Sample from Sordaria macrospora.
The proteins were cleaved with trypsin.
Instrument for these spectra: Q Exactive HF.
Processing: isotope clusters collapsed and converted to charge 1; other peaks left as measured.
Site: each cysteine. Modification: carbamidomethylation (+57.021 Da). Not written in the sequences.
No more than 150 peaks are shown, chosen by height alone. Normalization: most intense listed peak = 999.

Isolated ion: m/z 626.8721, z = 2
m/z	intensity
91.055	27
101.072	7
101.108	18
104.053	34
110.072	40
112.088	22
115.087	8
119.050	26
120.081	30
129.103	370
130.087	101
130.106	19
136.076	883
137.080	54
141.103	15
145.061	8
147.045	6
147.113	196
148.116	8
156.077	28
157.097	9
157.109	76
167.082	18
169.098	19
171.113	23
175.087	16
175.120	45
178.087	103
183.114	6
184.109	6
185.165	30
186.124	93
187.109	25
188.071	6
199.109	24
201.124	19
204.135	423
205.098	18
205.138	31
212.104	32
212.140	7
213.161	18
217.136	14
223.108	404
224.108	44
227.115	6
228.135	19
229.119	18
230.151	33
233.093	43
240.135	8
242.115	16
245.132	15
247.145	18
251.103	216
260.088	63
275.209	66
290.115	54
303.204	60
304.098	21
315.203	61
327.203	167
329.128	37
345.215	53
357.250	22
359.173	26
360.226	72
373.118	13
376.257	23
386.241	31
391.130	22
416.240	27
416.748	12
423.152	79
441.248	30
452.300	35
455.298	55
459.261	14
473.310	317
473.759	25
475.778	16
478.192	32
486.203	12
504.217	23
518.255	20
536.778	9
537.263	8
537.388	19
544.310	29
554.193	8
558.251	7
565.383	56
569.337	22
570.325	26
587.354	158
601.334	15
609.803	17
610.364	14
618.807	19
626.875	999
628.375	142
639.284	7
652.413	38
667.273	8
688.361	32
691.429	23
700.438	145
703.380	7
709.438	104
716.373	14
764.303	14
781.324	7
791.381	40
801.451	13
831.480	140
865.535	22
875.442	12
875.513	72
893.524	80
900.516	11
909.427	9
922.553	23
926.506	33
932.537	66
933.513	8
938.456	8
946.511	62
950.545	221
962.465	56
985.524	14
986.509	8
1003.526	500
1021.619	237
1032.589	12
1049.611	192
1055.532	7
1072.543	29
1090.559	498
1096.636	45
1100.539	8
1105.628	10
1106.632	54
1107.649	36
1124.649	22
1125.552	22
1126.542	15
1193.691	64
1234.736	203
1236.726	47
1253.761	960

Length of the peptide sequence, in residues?
13 residues.

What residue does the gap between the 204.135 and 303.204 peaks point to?
For a gap of 99.069, the match is valine (V), with residue mass 99.068.

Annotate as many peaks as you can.
147.11 [y1+], 204.14 [y2+], 303.20 [y3+], 360.23 [y4+], 544.31 [y6+], 601.33 [y7+], 688.36 [y8+], 801.45 [y9+], 900.52 [y10+], 1096.64 [y12+], 452.30 [b4+], 565.38 [b5+], 652.41 [b6+], 709.44 [b7+], 893.52 [b9+], 950.55 [b10+], 475.78 [b10++], 1049.61 [b11+], 1106.63 [b12+], 129.10 [y1-H2O+], 130.09 [y1-NH3+], 186.12 [y2-H2O+], 187.11 [y2-NH3+], 691.43 [b7-H2O+], 875.51 [b9-H2O+], 932.54 [b10-H2O+], 933.51 [b10-NH3+], 1032.59 [b11-NH3+], 537.39 [a5+], 922.55 [a10+], 1021.62 [a11+], 626.88 [parent++], 242.12 [int(SGP)], 101.11 [imm K], 112.09 [imm R-NH3], 130.11 [y1-H2O+ M+1], 148.12 [y1+ M+1], 205.14 [y2+ M+1]

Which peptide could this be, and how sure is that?
RPVVISGPSGVGK
P(correct): 99%